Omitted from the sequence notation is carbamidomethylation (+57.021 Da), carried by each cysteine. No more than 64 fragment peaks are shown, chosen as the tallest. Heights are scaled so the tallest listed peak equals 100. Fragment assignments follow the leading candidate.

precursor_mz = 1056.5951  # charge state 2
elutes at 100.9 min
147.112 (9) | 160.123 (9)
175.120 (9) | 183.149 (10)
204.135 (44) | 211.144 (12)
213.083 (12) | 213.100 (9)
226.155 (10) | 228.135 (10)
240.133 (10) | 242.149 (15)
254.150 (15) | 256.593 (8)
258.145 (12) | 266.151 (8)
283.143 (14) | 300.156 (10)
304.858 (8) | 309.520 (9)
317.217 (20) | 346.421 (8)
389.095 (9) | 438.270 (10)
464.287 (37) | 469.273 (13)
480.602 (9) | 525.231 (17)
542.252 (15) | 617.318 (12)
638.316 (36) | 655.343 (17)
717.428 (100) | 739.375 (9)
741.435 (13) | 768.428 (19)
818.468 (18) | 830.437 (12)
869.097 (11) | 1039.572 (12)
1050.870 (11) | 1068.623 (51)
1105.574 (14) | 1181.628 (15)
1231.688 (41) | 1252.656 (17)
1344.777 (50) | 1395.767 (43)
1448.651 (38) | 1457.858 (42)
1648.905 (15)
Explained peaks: 147.112 y1 | 204.135 y2 | 317.217 y3 | 464.287 y4 | 717.428 y7 | 818.468 y8 | 1068.623 y10 | 1231.688 y11 | 1344.777 y12 | 1457.858 y13 | 300.156 b3 | 542.252 b5 | 655.343 b6 | 768.428 b7 | 1181.628 b10 | 1395.767 b12 | 1648.905 b15 | 525.231 b5-NH3 | 638.316 b6-NH3 | 228.135 internal NI | 242.149 internal LQ | 254.150 internal PGV
Interpretation: N[Deamidated]ALQNIILYHLTPGVFIGK (strong, 95%)
PTMs: deamidation on N1
Monoisotopic mass: 2111.1779 Da
Precursor error: -1.1 ppm
Intensity explained: 65%
Taxon: Homo sapiens
Observed mass: 2111.176 Da
Stretches of unproven order: N1-L3, Q4-N5, P13-V15

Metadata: The sample comes from Homo sapiens. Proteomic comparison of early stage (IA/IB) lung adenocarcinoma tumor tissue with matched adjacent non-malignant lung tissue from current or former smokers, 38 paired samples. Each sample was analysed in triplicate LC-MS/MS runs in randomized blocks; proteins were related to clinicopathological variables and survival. Sample details: material: lung tissue; clinical group: adjacent non-malignant lung tissue; method: nanoLC-MS/MS, Q Exactive Plus, data-dependent, label-free. Protein digestion was performed with trypsin. Fragmentation was done with HCD.